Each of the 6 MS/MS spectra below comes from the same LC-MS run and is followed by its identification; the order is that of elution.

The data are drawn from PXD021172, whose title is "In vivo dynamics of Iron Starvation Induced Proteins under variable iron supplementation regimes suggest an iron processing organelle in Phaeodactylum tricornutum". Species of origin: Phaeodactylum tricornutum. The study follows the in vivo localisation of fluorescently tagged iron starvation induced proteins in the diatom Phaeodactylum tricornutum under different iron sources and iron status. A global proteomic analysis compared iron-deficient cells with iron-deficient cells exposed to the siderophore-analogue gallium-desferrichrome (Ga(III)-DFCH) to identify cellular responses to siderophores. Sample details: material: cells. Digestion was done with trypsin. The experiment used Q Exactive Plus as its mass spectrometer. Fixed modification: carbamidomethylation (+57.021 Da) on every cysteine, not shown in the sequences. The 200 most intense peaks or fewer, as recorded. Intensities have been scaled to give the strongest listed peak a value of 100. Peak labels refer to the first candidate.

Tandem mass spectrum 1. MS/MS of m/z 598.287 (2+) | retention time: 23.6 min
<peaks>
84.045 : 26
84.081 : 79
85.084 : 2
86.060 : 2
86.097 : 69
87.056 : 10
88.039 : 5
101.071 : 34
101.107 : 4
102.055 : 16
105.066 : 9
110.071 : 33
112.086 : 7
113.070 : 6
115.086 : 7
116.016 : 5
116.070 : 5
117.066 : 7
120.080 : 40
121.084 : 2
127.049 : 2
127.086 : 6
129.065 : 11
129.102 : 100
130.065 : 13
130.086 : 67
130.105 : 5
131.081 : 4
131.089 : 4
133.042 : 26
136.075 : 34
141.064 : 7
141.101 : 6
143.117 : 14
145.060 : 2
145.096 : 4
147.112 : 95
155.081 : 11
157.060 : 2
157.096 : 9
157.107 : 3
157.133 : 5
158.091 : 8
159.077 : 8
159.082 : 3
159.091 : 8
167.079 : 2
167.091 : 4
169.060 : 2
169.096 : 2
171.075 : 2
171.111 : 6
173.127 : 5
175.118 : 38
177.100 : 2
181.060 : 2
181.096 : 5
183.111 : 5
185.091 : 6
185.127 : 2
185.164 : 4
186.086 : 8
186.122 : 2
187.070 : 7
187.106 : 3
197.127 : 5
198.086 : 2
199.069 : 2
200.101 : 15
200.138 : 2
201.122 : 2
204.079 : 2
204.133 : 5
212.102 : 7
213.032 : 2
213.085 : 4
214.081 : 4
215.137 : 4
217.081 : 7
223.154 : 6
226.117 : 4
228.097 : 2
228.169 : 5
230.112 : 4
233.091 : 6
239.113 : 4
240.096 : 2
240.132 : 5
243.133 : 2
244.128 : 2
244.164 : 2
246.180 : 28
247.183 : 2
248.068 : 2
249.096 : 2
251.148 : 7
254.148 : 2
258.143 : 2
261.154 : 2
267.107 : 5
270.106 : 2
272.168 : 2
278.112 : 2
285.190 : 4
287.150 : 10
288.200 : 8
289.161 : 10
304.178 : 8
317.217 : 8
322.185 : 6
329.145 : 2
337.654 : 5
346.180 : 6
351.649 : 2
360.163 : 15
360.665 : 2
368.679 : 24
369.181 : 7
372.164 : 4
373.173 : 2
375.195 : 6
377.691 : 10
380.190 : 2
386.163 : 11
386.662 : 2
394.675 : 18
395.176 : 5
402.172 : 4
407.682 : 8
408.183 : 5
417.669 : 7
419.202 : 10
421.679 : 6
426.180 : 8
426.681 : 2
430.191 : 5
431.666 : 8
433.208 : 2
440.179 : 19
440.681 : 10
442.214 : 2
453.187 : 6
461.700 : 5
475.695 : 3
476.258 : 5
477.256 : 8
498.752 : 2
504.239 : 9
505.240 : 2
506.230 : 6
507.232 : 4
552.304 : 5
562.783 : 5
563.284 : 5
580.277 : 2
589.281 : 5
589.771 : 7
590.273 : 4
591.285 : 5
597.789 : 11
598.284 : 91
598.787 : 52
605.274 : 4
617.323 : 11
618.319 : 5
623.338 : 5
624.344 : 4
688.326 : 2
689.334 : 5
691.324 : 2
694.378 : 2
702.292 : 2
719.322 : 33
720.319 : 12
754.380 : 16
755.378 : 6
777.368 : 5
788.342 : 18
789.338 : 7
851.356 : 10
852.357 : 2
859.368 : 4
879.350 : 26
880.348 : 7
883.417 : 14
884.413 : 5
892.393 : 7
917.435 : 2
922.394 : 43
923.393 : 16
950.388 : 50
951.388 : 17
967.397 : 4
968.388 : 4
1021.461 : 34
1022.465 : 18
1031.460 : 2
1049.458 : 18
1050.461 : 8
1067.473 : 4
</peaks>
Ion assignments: y1 +K = 147.112; y2 +V = 246.180; y3 +A = 317.217; y5 +NC = 591.285; y6 +W = 777.368; y7 +D = 892.393; b2 +FR = 304.178; b3 +D = 419.202; b4 +W = 605.274; b5 +N = 719.322; b5²⁺ = 360.163; b6 +C = 879.350; b6²⁺ = 440.179; b7 +A = 950.388; b7²⁺ = 475.695; b8 +V = 1049.458; y1-H2O = 129.102; y1-NH3 = 130.086; y2-H2O = 228.169; b2-NH3 = 287.150; b3-NH3 = 402.172; b5-NH3 = 702.292; b5-NH3²⁺ = 351.649; b6-NH3²⁺ = 431.666; a5 = 691.324; a6 = 851.356; a7 = 922.394; a8 = 1021.461; p-H2O²⁺ = 589.281; p-NH3²⁺ = 589.771; p²⁺ = 598.284; K-NH3 immonium = 84.081; N immonium = 87.056; D immonium = 88.039; K immonium = 101.107; R-NH3 immonium = 112.086; F immonium = 120.080; C(cam) immonium = 133.042; W immonium = 159.091; K-NH3 immonium+i = 85.084; F immonium+i = 121.084; y1-H2O+i = 130.105; y1-NH3+i = 131.089; y2+i = 247.183; b5²⁺+i = 360.665; b6²⁺+i = 440.681; p-NH3²⁺+i = 590.273; p²⁺+i = 598.787; b5+i = 720.319; a6+i = 852.357; b6+i = 880.348; a7+i = 923.393; b7+i = 951.388; a8+i = 1022.465; b8+i = 1050.461
Match: FRDWNCAVK
Conf.: high
Lower-ranked matches: -
Modified residues: only the fixed ones
From protein: Methionine synthase (METH, B7GBG7)

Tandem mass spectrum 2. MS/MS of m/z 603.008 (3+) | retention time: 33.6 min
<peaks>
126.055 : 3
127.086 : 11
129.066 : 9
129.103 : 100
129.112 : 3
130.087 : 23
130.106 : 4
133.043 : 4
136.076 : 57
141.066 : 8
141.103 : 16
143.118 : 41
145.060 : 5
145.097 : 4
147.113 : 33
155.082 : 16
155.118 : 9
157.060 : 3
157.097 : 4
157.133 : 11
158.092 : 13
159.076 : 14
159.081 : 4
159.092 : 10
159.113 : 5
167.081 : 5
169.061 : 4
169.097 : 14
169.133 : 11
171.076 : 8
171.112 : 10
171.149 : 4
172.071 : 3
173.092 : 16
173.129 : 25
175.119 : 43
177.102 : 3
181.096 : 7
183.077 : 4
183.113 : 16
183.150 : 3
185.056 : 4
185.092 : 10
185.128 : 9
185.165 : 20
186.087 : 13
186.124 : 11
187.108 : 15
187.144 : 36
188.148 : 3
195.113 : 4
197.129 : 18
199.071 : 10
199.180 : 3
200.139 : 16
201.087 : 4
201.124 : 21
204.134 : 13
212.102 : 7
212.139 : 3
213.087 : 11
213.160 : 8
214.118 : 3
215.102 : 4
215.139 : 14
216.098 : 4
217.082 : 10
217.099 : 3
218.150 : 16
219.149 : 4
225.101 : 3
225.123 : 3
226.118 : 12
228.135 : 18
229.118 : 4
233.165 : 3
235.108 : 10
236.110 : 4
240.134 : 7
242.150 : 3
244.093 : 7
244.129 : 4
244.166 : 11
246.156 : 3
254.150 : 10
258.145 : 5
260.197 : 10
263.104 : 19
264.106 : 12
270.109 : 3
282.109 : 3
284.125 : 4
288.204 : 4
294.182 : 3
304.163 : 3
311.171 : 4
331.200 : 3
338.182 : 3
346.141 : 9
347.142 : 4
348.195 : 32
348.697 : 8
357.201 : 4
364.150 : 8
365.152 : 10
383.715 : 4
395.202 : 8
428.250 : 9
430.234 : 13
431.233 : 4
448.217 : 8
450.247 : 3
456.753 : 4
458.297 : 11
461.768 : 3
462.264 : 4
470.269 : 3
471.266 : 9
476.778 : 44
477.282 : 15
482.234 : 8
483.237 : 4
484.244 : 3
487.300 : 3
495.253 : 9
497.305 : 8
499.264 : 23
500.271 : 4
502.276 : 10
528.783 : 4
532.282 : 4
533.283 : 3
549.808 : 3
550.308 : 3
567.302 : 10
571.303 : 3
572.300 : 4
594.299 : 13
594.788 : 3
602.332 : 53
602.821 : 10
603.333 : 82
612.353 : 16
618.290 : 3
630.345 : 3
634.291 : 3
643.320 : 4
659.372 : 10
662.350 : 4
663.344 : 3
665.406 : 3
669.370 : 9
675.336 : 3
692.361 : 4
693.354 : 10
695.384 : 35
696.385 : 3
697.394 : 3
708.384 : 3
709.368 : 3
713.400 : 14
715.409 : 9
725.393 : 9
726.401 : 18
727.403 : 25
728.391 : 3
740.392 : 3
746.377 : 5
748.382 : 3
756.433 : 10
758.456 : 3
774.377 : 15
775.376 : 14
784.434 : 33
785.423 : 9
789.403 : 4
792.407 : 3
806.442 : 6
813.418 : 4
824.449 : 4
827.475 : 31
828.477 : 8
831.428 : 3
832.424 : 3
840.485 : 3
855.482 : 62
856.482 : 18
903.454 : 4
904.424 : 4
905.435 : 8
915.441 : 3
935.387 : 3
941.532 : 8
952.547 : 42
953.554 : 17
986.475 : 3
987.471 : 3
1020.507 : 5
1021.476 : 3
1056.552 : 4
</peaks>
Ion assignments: y1 +K = 147.113; y2 +L = 260.197; y4 +PT = 458.297; y6 +NS = 659.372; y8²⁺ +PV = 428.250; y9 +P = 952.547; y9²⁺ = 476.778; b5 = 499.264; b6 +L = 612.353; b7 +T = 713.400; b7²⁺ = 357.201; b8 +A = 784.434; y1-H2O = 129.103; y1-NH3 = 130.087; b5-NH3 = 482.234; b7-H2O = 695.384; b7-H2O²⁺ = 348.195; b8-H2O²⁺ = 383.715; a1 = 129.112; a5 = 471.266; a8 = 756.433; internal TAA-H2O = 226.118; internal AAP = 240.134; internal TAA = 244.129; internal PPV = 294.182; internal PVN = 311.171; internal PPVNS = 495.253; y1-H2O+i = 130.106; b7-H2O²⁺+i = 348.697; y9²⁺+i = 477.282; b5-NH3+i = 483.237; b5+i = 500.271; b7-H2O+i = 696.385; b7-H2O+2i = 697.394; y9+i = 953.554
Match: RAEAALTAAPPVNSPTLK
Conf.: high
Lower-ranked matches: -
Modified residues: none
From protein: RRM domain-containing protein (PTTT1_LOCUS4302, A0A8J9X176)

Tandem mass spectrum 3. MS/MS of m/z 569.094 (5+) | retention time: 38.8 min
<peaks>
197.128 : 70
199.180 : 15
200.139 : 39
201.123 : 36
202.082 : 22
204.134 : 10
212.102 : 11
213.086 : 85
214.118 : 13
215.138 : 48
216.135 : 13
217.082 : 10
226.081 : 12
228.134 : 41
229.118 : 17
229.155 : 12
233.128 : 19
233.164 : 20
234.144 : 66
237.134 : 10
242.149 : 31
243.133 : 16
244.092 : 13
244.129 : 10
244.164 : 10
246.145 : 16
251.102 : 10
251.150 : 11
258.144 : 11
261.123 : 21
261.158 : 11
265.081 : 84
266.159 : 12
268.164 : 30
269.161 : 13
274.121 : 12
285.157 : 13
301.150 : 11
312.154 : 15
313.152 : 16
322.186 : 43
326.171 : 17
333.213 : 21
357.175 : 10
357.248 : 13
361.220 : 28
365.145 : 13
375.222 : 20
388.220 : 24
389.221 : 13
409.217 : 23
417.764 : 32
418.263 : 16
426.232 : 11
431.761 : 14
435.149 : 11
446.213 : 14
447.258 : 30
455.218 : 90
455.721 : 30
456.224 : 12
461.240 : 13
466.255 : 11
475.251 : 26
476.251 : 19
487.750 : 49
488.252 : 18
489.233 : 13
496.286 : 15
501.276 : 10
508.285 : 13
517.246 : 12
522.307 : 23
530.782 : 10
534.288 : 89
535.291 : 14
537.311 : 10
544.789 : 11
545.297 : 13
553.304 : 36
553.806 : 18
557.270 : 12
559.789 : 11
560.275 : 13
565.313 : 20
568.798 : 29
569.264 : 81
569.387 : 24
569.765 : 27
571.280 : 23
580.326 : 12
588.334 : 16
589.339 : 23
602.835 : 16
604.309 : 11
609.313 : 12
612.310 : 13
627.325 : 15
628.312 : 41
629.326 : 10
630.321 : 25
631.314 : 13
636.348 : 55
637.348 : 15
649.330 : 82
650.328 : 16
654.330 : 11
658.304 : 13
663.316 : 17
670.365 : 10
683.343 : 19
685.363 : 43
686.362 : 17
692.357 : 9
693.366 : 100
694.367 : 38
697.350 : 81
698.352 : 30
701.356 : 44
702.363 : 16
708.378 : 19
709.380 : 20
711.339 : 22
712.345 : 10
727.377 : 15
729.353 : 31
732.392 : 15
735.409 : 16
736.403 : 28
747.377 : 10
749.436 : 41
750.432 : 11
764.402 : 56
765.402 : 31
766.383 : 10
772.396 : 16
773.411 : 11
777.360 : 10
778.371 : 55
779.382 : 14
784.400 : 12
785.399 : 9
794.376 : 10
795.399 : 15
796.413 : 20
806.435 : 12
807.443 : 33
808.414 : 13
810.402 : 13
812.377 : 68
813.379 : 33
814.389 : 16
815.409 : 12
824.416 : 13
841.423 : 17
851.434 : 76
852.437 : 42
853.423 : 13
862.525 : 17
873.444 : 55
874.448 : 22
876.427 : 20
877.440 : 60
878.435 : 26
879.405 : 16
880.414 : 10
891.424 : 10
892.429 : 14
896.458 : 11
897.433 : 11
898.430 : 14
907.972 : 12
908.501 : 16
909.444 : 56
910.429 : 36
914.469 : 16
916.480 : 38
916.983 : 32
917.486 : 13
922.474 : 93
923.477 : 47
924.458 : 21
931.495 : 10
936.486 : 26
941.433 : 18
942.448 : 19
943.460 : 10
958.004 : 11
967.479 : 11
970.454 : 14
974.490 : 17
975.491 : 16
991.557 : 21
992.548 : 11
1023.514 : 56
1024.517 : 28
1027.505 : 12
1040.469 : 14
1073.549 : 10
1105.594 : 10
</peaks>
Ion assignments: y2 +SK = 234.144; y3 +V = 333.213; y4 +N = 447.258; y5 +S = 534.288; y6 +Y = 697.350; y7 +D = 812.377; y8 +P = 909.444; y8²⁺ = 455.218; b3 +AIH = 322.186; b5 +KD = 565.313; b6 +A = 636.348; b7 +L = 749.436; b7²⁺ = 375.222; b8 +L = 862.525; b8²⁺ = 431.761; b9 +E = 991.557; b9²⁺ = 496.286; b10 +N = 1105.594; b10²⁺ = 553.304; b11²⁺ +V = 602.835; b17²⁺ = 916.480; y2-H2O = 216.135; y7-H2O = 794.376; y8-H2O = 891.424; y8-H2O²⁺ = 446.213; y15-H2O²⁺ = 810.402; b7-NH3 = 732.392; b10-NH3²⁺ = 544.789; b17-NH3²⁺ = 907.972; b18-H2O²⁺ = 958.004; a5 = 537.311; internal NVA = 285.157; internal SNV = 301.150; internal LEN = 357.175; internal YSN = 365.145; y8²⁺+i = 455.721; y8²⁺+2i = 456.224; y5+i = 535.291; b10²⁺+i = 553.806; b6+i = 637.348; y6+i = 698.352; y7+i = 813.379; y7+2i = 814.389; b17²⁺+i = 916.983; b17²⁺+2i = 917.486
Match: AIHKDALLENVAIRDDGTPDYSNVSK
Conf.: high
Lower-ranked matches: -
Modified residues: none
From protein: phosphoenolpyruvate carboxykinase (ATP) (ptpepck, F1SXA3)

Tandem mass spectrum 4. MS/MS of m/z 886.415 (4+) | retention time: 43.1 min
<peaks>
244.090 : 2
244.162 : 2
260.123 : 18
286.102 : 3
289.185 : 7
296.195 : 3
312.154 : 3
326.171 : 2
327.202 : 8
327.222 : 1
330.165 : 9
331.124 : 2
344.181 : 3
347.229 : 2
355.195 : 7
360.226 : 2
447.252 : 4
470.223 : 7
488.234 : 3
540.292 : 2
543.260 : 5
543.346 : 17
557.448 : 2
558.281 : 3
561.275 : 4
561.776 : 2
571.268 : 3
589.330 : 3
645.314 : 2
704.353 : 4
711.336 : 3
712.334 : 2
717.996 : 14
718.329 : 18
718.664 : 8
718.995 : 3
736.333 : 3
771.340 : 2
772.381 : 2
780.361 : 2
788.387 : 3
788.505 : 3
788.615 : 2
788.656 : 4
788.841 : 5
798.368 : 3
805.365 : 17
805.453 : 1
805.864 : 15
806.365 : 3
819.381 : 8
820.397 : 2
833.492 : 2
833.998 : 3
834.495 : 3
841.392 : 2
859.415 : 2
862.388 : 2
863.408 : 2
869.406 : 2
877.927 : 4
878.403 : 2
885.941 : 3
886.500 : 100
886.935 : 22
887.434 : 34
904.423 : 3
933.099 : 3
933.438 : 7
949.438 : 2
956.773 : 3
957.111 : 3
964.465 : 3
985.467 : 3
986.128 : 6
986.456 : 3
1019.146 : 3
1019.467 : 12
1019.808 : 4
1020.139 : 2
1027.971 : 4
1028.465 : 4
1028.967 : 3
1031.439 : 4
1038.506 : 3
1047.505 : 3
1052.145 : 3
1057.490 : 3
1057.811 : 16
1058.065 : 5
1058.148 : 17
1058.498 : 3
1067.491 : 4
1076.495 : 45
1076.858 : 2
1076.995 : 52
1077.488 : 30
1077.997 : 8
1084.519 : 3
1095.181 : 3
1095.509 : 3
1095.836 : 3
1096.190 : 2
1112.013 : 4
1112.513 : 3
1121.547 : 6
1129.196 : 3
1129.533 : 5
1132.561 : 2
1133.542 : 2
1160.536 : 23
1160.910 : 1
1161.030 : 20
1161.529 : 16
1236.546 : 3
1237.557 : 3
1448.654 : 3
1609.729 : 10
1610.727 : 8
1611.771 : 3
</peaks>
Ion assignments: y3 +AAK = 289.185; y4 +A = 360.226; y5 +S = 447.252; y7 +AA = 589.330; y8 +D = 704.353; y9 +D = 819.381; y12 +SSK = 1121.547; y12²⁺ = 561.275; y13 +D = 1236.546; y16 +PFE = 1609.729; y16²⁺ = 805.365; y17²⁺ +N = 862.388; y20²⁺ +PSF = 1027.971; y21²⁺ +P = 1076.495; y21³⁺ = 717.996; y22²⁺ +A = 1112.013; y23²⁺ +P = 1160.536; y30³⁺ = 985.467; y31³⁺ +T = 1019.146; y32³⁺ +D = 1057.490; y33³⁺ +L = 1095.181; b3 +SAT = 260.123; b5 +LD = 488.234; y20-NH3²⁺ = 1019.467; y21-H2O²⁺ = 1067.491; b4-H2O = 355.195; b5-H2O = 470.223; b6-H2O = 571.268; b16-NH3²⁺ = 736.333; internal TLD-H2O = 312.154; internal TLD = 330.165; y12²⁺+i = 561.776; y21³⁺+i = 718.329; y21³⁺+2i = 718.664; y21³⁺+3i = 718.995; y16²⁺+i = 805.864; y16²⁺+2i = 806.365; y20²⁺+i = 1028.465; y20²⁺+2i = 1028.967; y21²⁺+i = 1076.995; y21²⁺+2i = 1077.488; y21²⁺+3i = 1077.997; y33³⁺+i = 1095.509; y33³⁺+2i = 1095.836; y22²⁺+i = 1112.513; y23²⁺+i = 1161.030; y23²⁺+2i = 1161.529; y13+i = 1237.557; y16+i = 1610.727
Match: SATLDTSASSSSKPAPPSFNPFEDSSKDDAASAAAK
Conf.: high
Lower-ranked matches: -
Modified residues: none
From protein: Uncharacterized protein (PHATRDRAFT_49964, B7GCG4)

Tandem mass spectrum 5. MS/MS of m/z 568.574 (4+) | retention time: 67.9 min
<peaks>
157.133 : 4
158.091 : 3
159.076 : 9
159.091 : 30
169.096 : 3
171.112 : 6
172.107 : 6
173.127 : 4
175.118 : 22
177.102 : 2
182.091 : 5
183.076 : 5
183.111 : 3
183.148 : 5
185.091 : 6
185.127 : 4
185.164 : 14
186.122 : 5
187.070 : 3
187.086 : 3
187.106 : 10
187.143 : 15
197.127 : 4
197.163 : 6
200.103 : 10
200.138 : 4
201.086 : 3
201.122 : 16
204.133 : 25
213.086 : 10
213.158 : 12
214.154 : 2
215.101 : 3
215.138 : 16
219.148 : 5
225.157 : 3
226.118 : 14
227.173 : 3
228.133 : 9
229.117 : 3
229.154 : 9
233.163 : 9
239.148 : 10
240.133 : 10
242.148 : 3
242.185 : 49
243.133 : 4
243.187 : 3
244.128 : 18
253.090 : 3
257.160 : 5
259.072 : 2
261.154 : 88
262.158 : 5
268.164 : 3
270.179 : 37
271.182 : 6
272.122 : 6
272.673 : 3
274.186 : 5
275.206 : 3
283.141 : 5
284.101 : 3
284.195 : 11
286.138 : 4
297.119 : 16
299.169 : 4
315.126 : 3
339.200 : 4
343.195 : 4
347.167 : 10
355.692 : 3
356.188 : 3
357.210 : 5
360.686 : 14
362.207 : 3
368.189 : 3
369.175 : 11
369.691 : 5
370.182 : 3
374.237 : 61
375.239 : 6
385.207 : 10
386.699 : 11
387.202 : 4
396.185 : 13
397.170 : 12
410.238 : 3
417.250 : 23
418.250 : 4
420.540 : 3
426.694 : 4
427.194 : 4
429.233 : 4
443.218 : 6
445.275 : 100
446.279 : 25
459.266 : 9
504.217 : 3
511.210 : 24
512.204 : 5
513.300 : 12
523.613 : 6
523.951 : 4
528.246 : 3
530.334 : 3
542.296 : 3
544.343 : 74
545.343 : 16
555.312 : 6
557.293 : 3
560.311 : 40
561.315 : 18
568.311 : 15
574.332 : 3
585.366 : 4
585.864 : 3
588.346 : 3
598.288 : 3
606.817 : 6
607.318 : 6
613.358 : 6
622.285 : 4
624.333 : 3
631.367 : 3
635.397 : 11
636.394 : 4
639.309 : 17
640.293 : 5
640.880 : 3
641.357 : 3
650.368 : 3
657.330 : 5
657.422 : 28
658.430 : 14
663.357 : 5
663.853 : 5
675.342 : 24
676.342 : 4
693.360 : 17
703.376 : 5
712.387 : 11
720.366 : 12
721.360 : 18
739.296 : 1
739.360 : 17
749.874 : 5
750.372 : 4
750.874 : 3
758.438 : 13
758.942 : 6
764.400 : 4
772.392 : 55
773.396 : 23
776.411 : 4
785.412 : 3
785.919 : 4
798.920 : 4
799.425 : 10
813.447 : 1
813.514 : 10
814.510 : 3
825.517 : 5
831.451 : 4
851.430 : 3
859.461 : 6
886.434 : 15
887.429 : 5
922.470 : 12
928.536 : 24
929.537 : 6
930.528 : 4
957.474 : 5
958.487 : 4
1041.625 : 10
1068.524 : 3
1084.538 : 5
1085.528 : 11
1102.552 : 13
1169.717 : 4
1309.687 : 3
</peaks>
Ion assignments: y2 +GK = 204.133; y3 +G = 261.154; y4 +L = 374.237; y5 +A = 445.275; y6 +V = 544.343; y6²⁺ = 272.673; y7 +I = 657.422; y9 +GV = 813.514; y10 +D = 928.536; y11 +I = 1041.625; y12 +K = 1169.717; y12²⁺ = 585.366; y15²⁺ +FAQ = 758.438; b2 +QA = 200.103; b3 +D = 315.126; b10 = 1102.552; y2-H2O = 186.122; y2-NH3 = 187.106; y3-NH3 = 244.128; y4-NH3 = 357.210; y13-NH3²⁺ = 640.880; b2-H2O = 182.091; b2-NH3 = 183.076; b3-H2O = 297.119; b4-H2O = 396.185; b4-NH3 = 397.170; b5-H2O = 511.210; b6-H2O = 639.309; b6-NH3 = 640.293; b7-NH3 = 739.360; b7-H2O²⁺ = 369.691; b8-NH3 = 886.434; b8-H2O²⁺ = 443.218; b9-NH3 = 957.474; b10-H2O = 1084.538; b10-NH3 = 1085.528; b11-H2O²⁺ = 606.817; b11-NH3²⁺ = 607.318; b12-H2O²⁺ = 663.357; b12-NH3²⁺ = 663.853; b13-NH3²⁺ = 721.360; b14-NH3²⁺ = 749.874; b15-H2O²⁺ = 798.920; a2 = 172.107; internal AL-CO = 157.133; internal AD-CO = 159.076; internal VA = 171.112; internal AL = 185.127; internal VI-CO = 185.164; internal AD = 187.070; internal ID-CO = 201.122; internal VI = 213.158; internal DV = 215.101; internal LGG = 228.133; internal ID = 229.117; internal ALG = 242.148; internal KI = 242.185; internal QK = 257.160; internal GVI = 270.179; internal DGV = 272.122; internal IVA = 284.195; internal ADV = 286.138; internal ALGG = 299.169; internal VDK = 343.195; internal FAQ = 347.167; internal KVF = 375.239; internal IDGV = 385.207; internal KI+i = 243.187; y3+i = 262.158; internal GVI+i = 271.182; y5+i = 446.279; y6+i = 545.343; y12²⁺+i = 585.864; y7+i = 658.430; b14-NH3²⁺+i = 750.372; b14-NH3²⁺+2i = 750.874; y15²⁺+i = 758.942; y9+i = 814.510; y10+i = 929.537
Match: QADVDKVFAQKIDGVIVALGGK
Conf.: high
Lower-ranked matches: -
Modified residues: none
From protein: NAD(P)-binding domain-containing protein (PHATRDRAFT_42659, B7FP35)

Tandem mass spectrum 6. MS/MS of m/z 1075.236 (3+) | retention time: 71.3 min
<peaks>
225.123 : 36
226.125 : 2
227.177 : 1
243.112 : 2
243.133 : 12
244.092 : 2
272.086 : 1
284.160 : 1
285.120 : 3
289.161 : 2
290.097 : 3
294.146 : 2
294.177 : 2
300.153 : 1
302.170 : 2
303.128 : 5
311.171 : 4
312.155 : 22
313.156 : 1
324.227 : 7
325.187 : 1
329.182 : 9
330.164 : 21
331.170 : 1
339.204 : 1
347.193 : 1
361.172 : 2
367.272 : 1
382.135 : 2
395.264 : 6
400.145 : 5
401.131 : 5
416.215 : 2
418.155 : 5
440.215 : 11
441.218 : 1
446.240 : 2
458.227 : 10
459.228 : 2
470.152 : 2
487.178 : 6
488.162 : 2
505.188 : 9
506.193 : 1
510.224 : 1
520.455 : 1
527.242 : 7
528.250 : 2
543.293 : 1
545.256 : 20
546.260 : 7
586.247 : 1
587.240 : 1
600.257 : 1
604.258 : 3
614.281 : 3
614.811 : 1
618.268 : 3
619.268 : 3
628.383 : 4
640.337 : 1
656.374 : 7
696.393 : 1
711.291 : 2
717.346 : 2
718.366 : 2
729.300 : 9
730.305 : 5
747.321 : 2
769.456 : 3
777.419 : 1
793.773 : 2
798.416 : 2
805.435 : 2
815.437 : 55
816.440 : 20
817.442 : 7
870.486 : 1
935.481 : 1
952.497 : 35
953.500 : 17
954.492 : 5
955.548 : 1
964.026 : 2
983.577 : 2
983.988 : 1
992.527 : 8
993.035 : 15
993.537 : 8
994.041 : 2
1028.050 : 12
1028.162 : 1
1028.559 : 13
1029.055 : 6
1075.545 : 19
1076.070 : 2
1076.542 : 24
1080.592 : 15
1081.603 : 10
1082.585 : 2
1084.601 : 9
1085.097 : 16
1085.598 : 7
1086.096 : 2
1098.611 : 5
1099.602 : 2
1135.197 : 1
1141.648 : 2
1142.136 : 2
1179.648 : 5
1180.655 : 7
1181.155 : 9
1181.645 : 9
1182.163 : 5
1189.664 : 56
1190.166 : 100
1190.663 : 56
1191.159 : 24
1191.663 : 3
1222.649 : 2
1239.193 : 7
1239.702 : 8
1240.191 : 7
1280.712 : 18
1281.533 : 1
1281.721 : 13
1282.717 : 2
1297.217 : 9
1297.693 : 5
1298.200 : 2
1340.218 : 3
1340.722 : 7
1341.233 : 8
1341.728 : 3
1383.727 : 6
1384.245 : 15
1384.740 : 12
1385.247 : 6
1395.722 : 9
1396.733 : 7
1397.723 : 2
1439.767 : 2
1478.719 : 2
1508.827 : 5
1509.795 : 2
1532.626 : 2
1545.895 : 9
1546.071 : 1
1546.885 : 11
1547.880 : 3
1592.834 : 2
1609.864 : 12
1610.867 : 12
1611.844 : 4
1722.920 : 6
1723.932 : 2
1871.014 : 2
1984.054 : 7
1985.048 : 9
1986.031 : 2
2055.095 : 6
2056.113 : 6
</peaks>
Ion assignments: y2 +NR = 289.161; y7 = 815.437; y8 +H = 952.497; y9 +K = 1080.592; y10 +V = 1179.648; y11 +T = 1280.712; y12 +D = 1395.722; y13 +L = 1508.827; y14 +T = 1609.864; y14²⁺ = 805.435; y15 +I = 1722.920; y17²⁺ +GF = 964.026; y18 +G = 1984.054; y18²⁺ = 992.527; y19 +A = 2055.095; y19²⁺ = 1028.050; y20²⁺ +L = 1084.601; y22²⁺ +PI = 1189.664; y23²⁺ +V = 1239.193; y25²⁺ +SD = 1340.218; y26²⁺ +S = 1383.727; b2 +(ac)-SL = 243.133; b3 +S = 330.164; b4 +Q = 458.227; b5 +S = 545.256; b7 +SD = 747.321; y7-NH3 = 798.416; y8-NH3 = 935.481; y14-NH3 = 1592.834; y22-H2O²⁺ = 1180.655; b2-H2O = 225.123; b3-H2O = 312.155; b4-H2O = 440.215; b5-H2O = 527.242; b6-H2O = 614.281; b7-H2O = 729.300; b12-H2O = 1222.649; a3 = 302.170; internal IL = 227.177; internal SSD-H2O = 272.086; internal SQS-H2O = 285.120; internal SSD = 290.097; internal SQS = 303.128; internal LSQ-H2O = 311.171; internal PIL = 324.227; internal LSQ = 329.182; internal PILA = 395.264; internal LSQS = 416.215; internal QSSD = 418.155; b2-H2O+i = 226.125; b3-H2O+i = 313.156; b3+i = 331.170; b4-H2O+i = 441.218; b4+i = 459.228; b5-H2O+i = 528.250; b5+i = 546.260; b7-H2O+i = 730.305; y7+i = 816.440; y7+2i = 817.442; y8+i = 953.500; y18²⁺+i = 993.035; y18²⁺+2i = 993.537; y18²⁺+3i = 994.041; y19²⁺+i = 1028.559; y19²⁺+2i = 1029.055; y9+i = 1081.603; y20²⁺+i = 1085.097; y20²⁺+2i = 1085.598; y20²⁺+3i = 1086.096; y22-H2O²⁺+i = 1181.155; y22²⁺+i = 1190.166; y22²⁺+2i = 1190.663; y22²⁺+3i = 1191.159; y23²⁺+i = 1239.702; y11+i = 1281.721; y11+2i = 1282.717; y25²⁺+i = 1340.722; y25²⁺+2i = 1341.233; y25²⁺+3i = 1341.728; y12+i = 1396.733; y14+i = 1610.867; y15+i = 1723.932; y18+i = 1985.048; y19+i = 2056.113
Match: (ac)-SLSQSSDVPILAGGFITLDTVKHPTNTINR
Conf.: high
Lower-ranked matches: -
Modified residues: acetylation on the N-terminus